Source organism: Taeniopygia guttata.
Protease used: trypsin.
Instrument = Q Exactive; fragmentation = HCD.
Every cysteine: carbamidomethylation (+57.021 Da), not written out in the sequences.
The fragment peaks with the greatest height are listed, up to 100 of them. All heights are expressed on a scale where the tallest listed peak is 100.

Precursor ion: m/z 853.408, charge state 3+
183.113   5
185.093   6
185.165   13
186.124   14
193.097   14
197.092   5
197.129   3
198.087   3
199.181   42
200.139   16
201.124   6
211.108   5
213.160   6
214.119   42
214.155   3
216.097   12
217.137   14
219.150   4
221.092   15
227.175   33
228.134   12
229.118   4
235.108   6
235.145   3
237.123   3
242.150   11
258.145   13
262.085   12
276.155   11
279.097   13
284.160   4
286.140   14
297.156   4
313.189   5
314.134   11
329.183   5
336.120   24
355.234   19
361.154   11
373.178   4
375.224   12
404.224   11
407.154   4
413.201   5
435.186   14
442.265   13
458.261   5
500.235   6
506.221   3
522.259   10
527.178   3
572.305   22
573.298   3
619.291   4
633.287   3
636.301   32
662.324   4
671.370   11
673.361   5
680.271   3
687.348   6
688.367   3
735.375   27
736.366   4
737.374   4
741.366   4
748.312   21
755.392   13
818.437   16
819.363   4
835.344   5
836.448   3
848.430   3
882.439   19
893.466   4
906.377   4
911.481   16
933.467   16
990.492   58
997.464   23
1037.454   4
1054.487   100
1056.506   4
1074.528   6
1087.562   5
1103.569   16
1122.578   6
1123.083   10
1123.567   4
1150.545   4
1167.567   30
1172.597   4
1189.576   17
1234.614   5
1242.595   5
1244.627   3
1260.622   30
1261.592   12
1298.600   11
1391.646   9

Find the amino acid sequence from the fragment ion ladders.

From precursor m/z 853.408 and charge 3+, the neutral mass comes to 2557.202 Da.

y series | from C-terminus | start H2O + H+ (19.018):
y2 276.155: +257.137 = a gap (could be E + K, or R + T, in either order)
y3 375.224: +99.069 = V
y4 522.259: +147.035 = M(+15.99)
y5 636.301: +114.042 = N
y6 735.375: +99.074 = V
y7 882.439: +147.064 = F
y8 997.464: +115.025 = D
y9 1054.487: +57.023 = G
y10 1167.567: +113.080 = L/I
y11 1298.600: +131.033 = M
Delta mass, final y ion to intact peptide (MH+): 1259.61 = a gap, not read here

Beginning at a proton (1.007), read the b ions from the N-terminus:
b2 227.175: +226.168 = a gap consistent with L/I + L/I
b3 355.234: +128.059 = Q
b4 442.265: +87.031 = S
b(n) 755.392: +313.127 = a gap, not read here
b(n) 911.481: +156.089 = a gap (could be R, or G + V, in either order)
b(n) 1189.576: +278.095 = a gap (could be D + Y, or F + M, or M + M(+15.99), in either order)
b(n) 1260.622: +71.046 = A
b(n) 1391.646: +131.024 = M

Combined: <gap 226.168>QS<gap 313.127><gap 156.089><gap 278.095>AMLGDFVNM(ox)V<gap 257.137>. These steps give only the mass of each gap. Each L may be isoleucine.

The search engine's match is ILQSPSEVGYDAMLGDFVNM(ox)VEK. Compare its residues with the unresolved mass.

The gap of 226.168 is IL, calculated 226.168.
The gap of 313.127 is PSE, calculated 313.127.
The gap of 156.089 is VG, calculated 156.090.
The gap of 278.095 is YD, calculated 278.090.
The gap of 257.137 is EK, calculated 257.138.
Total: 2557.208 Da calculated, 2557.202 Da from the precursor.

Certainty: secure, 99%
Fragment matches: 185.09 int(SP); 186.12 int(VN-CO); 193.10 int(GY-CO); 198.09 int(QS-H2O); 199.18 a2; 201.12 int(EV-CO); 211.11 int(EV-H2O); 214.12 int(VN); 214.16 int(LQ-CO); 216.10 int(QS); 221.09 int(GY); 227.18 b2; 229.12 int(EV); 242.15 int(LQ); 258.15 y2-H2O; 262.09 int(NM(ox)); 276.16 y2; 279.10 int(YD); 286.14 int(EVG); 314.13 int(PSE); 329.18 int(LQS); 336.12 int(GYD); 355.23 b3; 361.15 int(VNM(ox)); 375.22 y3; 407.15 int(GYDA); 413.20 int(PSEV); 435.19 int(VGYD); 442.27 b4; 458.26 y4-CH4SO; 522.26 y4; 572.31 y5-CH4SO; 633.29 int(PSEVGY); 636.30 y5; 671.37 y6-CH4SO; 735.38 y6; 737.37 b7-H2O; 755.39 b7; 818.44 y7-CH4SO; 836.45 b8-H2O; 882.44 y7; 893.47 b9-H2O; 911.48 b9; 933.47 y8-CH4SO; 990.49 y9-CH4SO; 997.46 y8; 1037.45 y9-NH3; 1054.49 y9; 1103.57 y10-CH4SO; 1150.55 y10-NH3; 1167.57 y10; 1189.58 b11; 1234.61 y11-CH4SO; 1242.60 b12-H2O; 1260.62 b12; 1298.60 y11; 1391.65 b13